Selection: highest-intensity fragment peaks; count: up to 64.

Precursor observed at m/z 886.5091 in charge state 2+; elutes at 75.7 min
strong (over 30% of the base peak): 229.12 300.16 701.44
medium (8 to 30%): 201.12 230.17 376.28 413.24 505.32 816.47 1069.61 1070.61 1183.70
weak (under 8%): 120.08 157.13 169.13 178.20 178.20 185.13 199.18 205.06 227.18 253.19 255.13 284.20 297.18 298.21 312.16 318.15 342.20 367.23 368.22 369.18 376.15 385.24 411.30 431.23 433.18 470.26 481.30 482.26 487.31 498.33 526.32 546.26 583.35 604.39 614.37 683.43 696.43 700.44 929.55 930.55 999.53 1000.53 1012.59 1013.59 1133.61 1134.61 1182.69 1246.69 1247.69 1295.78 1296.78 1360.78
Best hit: DLAILLGM(+15.99)LDPVEK(+229.16)
Confidence in the match: near certain, 99%
Other possibilities: n/a
Mods: oxidation on M8 and a TMT 6/10/11-plex tag on K14
Chemical formula: C77[13C]4H139N16[15N]O24S
Theoretical neutral mass: 1771.0004 Da
Precursor mass error: +1.8 ppm
Matched intensity: 86%
Taxon: Mus musculus
Measured neutral mass: 1771.004 Da
Residues the ladder does not order: D1-L2
Ions assigned:
376.28,y1
505.32,y2
604.39,y3
701.44,y4
816.47,y5
929.55,y6
1133.61,y8
1246.69,y9
229.12,b2
300.16,b3
413.24,b4
526.32,b5
696.43,b7
487.31,y2-H2O
683.43,y4-H2O
1012.59,y7-CH4SO
1069.61,y8-CH4SO
1182.69,y9-CH4SO
1295.78,y10-CH4SO
201.12,a2
385.24,a4
498.33,a5
157.13,int. LA-CO
185.13,int. LA
199.18,int. IL-CO
205.06,int. GM(+15.99)
227.18,int. IL
284.20,int. LLG
298.21,int. LAI
312.16,int. DPV
318.15,int. LGM(+15.99)
376.15,int. M(+15.99)LD
411.30,int. LAIL
431.23,int. LLGM(+15.99)
433.18,int. GM(+15.99)LD
230.17,tag ion
930.55,y6 iso1
1013.59,y7-CH4SO iso1
1070.61,y8-CH4SO iso1

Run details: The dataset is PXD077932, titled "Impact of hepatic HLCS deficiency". The material is from Mus musculus. Conditions of this sample: run type: fraction series; material: liver; genotype: Hlcs floxed; time: 24 h fasted; tmt mix: eGFP-injected control and iCre-injected Hlcs liver knockout; fraction: 8. Digested with trypsin. Acquired on Orbitrap Fusion Lumos with HCD.